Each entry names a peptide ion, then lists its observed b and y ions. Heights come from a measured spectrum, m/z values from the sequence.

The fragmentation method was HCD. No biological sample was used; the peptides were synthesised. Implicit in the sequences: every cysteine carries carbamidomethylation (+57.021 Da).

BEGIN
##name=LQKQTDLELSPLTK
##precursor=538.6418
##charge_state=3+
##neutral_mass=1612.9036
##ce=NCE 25
ProductMz | Height % | ion
147.1128 | 8 | y1
242.1499 | 25 | b2
248.1605 | 9 | y2
329.7103 | 4 | y6^2+
357.6927 | 36 | b6^2+
414.2347 | 21 | b7^2+
450.7737 | 3 | y8^2+
458.2973 | 37 | y4
478.7560 | 48 | b8^2+
535.2980 | 16 | b9^2+
545.3293 | 63 | y5
578.8140 | 3 | b10^2+
599.3511 | 4 | b5
658.4134 | 100 | y6
686.8878 | 81 | y12^2+
714.3781 | 29 | b6
750.9171 | 26 | y13^2+
787.4560 | 65 | y7
827.4622 | 9 | b7
900.5400 | 20 | y8
956.5048 | 19 | b8
END

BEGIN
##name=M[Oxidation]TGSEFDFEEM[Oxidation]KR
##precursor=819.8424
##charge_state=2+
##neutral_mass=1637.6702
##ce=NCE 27
ProductMz | Height % | ion
175.1190 | 34 | y1
249.0903 | 98 | b2
303.2139 | 14 | y2
306.1118 | 16 | b3
393.1439 | 23 | b4
450.2493 | 23 | y3
522.1865 | 35 | b5
559.2527 | 9 | y8^2+
579.2919 | 35 | y4
623.7740 | 8 | y9^2+
667.2901 | 15 | y10^2+
669.2549 | 11 | b6
695.8008 | 76 | y11^2+
708.3345 | 30 | y5
746.3246 | 27 | y12^2+
784.2818 | 36 | b7
855.4029 | 93 | y6
970.4299 | 85 | y7
1060.3928 | 6 | b9
1117.4983 | 100 | y8
1189.4354 | 6 | b10
1246.5409 | 36 | y9
1333.5729 | 33 | y10
1390.5944 | 59 | y11
1464.5658 | 6 | b12
1491.6421 | 9 | y12
END

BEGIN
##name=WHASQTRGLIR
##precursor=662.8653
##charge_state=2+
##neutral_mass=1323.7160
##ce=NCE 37
ProductMz | Height % | ion
175.1190 | 72 | y1
288.2030 | 4 | y2
324.1455 | 100 | b2
395.1826 | 21 | b3
422.2616 | 3 | y7^2+
458.3085 | 18 | y4
465.7776 | 5 | y8^2+
501.2962 | 12 | y9^2+
519.2674 | 4 | b9^2+
569.8256 | 48 | y10^2+
575.8094 | 2 | b10^2+
614.4097 | 3 | y5
715.4573 | 2 | y6
867.4220 | 5 | b7
930.5479 | 7 | y8
1001.5851 | 15 | y9
1037.5276 | 6 | b9
1138.6439 | 2 | y10
1150.6116 | 13 | b10
END

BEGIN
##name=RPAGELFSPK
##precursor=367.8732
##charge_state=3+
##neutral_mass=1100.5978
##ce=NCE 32
ProductMz | Height % | ion
147.1128 | 23 | y1
239.6366 | 3 | y4^2+
244.1656 | 100 | y2
254.1611 | 31 | b2
325.1983 | 18 | b3
331.1976 | 45 | y3
382.2197 | 49 | b4
478.2660 | 34 | y4
511.2623 | 100 | b5
591.3501 | 13 | y5
624.3464 | 11 | b6
END